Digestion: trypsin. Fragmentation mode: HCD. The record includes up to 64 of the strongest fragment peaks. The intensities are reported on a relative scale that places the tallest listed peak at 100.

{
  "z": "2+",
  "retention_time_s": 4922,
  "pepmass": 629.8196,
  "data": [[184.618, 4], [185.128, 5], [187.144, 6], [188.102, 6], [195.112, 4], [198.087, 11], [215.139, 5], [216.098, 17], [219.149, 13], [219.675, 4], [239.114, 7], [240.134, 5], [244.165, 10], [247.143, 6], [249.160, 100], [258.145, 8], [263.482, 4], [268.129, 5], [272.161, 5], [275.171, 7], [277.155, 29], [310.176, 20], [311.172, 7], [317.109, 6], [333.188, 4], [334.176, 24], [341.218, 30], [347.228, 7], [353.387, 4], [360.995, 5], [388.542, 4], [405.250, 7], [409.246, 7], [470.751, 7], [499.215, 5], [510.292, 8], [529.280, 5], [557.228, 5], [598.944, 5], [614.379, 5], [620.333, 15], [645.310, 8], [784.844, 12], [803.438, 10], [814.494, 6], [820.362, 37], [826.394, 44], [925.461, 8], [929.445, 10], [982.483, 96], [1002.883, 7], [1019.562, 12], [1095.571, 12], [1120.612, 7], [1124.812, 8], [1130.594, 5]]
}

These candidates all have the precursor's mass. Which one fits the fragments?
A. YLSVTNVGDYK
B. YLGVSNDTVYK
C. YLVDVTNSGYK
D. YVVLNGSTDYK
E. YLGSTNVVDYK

Choice B, YLGVSNDTVYK.

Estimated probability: 0.99
Matched peaks: a2 249.160; b2 277.155; y2 310.176; int. SND 317.109; b3 334.176; y3 409.246; y4 510.292; y7 826.394; y8 925.461; y9 982.483; y10 1095.571